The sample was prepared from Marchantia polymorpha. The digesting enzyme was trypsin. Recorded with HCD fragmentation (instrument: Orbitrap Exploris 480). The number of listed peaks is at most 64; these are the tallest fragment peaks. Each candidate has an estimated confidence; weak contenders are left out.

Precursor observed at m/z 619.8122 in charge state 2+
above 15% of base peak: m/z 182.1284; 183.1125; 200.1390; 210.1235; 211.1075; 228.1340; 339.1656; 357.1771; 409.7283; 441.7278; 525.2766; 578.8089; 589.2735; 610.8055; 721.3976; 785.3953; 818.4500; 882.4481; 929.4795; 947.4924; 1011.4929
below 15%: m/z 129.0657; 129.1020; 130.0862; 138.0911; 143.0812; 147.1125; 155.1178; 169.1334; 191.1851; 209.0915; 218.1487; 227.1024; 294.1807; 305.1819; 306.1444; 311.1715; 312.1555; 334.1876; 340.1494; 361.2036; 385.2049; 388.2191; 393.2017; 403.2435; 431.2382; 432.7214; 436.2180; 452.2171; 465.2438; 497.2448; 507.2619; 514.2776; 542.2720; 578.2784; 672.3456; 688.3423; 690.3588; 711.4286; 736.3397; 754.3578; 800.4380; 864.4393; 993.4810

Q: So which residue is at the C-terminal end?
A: Lysine (K).

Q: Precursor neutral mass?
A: 1237.610 Da [(m/z − 1.00728) × 2].

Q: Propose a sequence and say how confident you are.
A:
1) QVEPPVHM[+15.9949]SAK (0.99)

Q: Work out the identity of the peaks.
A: y1-H2O = 129.1020, y1-NH3 = 130.0862, y1 = 147.1125, a2 = 200.1390, EP-H2O internal = 209.0915, b2-H2O = 210.1235, b2-NH3 = 211.1075, y2 = 218.1487, EP internal = 227.1024, b2 = 228.1340, PPV internal = 294.1807, y3 = 305.1819, PVH internal = 334.1876, b3-H2O = 339.1656, b3-NH3 = 340.1494, b3 = 357.1771, y7-CH4SO^2 = 361.2036, b7-H2O^2 = 385.2049, y4-CH4SO = 388.2191, y7^2 = 393.2017, y8-CH4SO^2 = 409.7283, PPVH internal = 431.2382, y8-H2O^2 = 432.7214, b4-H2O = 436.2180, y8^2 = 441.7278, y4 = 452.2171, y9-H2O^2 = 497.2448, y5-CH4SO = 525.2766, PPVHM[+15.9949] internal = 578.2784, y5 = 589.2735, parent-H2O^2 = 610.8055, y6 = 688.3423, y7-CH4SO = 721.3976, y7 = 785.3953, y8-CH4SO = 818.4500, y8-H2O = 864.4393, y8 = 882.4481, y9-CH4SO = 947.4924, y9-H2O = 993.4810, y9 = 1011.4929

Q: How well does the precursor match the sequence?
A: A theoretical m/z of 619.8135 puts the error at -2.1 ppm.